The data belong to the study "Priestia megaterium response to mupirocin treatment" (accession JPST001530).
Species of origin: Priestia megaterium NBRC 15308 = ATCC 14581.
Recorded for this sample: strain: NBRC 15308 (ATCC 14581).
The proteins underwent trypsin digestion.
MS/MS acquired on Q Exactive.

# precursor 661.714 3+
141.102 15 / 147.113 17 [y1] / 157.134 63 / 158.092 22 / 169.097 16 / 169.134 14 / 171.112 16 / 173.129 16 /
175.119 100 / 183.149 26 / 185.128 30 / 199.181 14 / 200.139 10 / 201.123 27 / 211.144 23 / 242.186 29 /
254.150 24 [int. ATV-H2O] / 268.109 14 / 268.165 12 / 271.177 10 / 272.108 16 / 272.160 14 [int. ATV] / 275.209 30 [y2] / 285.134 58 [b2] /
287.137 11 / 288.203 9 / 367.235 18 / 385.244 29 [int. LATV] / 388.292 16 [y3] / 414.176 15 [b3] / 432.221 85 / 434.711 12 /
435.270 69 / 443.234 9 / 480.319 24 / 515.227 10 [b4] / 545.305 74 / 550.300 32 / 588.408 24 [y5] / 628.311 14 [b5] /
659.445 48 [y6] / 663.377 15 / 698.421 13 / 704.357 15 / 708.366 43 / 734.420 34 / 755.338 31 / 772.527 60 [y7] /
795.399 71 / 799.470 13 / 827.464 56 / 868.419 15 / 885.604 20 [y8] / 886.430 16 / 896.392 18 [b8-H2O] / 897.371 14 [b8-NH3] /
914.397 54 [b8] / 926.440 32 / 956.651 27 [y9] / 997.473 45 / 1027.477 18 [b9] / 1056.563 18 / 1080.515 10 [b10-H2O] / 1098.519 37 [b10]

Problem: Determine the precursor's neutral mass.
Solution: Result 1982.120 Da; calc: (m/z − 1.00728) × 3.

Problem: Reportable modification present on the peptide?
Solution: The answer is no.

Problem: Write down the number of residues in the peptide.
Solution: The peptide has 18 residues.

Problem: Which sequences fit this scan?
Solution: FHETLNDGLAILATVIKK
Conf.: firm, 99%

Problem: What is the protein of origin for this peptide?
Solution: Alanine--tRNA ligase (alaS, A0A0B6ATM3), residues 361 to 378.

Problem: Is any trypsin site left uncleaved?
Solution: Missed cleavages: 1; C-terminal to K17.

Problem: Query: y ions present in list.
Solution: y1, y2, y3, y5, y6, y7, y8 and y9.